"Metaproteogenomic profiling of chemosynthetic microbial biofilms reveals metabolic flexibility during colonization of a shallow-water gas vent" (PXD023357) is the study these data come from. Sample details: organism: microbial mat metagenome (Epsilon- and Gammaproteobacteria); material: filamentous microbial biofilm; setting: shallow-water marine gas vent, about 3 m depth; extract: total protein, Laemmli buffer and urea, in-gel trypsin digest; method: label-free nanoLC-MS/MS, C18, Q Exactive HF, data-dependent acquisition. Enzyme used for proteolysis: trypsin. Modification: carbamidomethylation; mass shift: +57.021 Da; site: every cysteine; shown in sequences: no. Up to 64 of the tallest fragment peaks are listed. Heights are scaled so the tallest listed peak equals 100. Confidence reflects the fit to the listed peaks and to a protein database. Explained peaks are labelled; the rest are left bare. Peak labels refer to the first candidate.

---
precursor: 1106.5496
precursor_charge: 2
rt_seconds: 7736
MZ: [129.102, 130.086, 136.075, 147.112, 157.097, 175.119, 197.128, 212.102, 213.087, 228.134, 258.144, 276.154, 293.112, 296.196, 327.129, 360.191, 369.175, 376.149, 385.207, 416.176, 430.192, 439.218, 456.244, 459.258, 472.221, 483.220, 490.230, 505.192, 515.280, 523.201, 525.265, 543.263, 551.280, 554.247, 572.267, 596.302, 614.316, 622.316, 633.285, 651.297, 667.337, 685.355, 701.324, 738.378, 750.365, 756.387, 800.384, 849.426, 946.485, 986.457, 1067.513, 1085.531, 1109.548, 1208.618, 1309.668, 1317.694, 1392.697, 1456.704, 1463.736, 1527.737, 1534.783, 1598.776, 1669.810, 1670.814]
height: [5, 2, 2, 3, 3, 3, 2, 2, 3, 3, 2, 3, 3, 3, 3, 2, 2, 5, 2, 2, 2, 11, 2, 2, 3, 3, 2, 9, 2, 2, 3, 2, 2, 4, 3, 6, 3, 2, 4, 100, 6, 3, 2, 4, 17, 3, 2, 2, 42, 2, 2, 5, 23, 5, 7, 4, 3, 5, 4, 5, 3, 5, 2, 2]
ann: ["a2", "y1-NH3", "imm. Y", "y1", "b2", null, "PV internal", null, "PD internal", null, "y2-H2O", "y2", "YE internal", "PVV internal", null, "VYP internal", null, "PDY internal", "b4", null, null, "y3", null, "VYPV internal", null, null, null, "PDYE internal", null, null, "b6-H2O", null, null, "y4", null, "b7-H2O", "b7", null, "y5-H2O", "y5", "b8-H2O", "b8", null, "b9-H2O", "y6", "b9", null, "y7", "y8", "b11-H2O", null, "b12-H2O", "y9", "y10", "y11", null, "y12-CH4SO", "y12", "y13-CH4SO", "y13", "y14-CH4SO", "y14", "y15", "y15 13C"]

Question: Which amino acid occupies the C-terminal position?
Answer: Lysine [K].

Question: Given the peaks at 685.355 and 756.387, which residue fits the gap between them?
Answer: They sit 71.032 apart, and that matches alanine (A) (residue mass 71.037).

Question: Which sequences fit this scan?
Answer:
#1 GVLN[Deamidated]GTAAAM[Oxidation]TVYPVVPDYEK	near certain, 98%

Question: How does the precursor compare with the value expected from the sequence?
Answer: Error +3.5 ppm vs. calculated m/z 1106.5457.

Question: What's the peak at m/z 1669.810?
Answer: That peak, m/z 1669.810, is y15: the last 15 residues (AAAMTVYPVVPDYEK), charge 1+.

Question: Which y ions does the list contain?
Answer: y1, y2, y3, y4, y5, y6, y7, y8, y9, y10, y11, y12, y13, y14 and y15.

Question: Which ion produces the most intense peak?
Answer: What appears at m/z 651.297 is y5, namely the last 5 residues (PDYEK), charge 1+.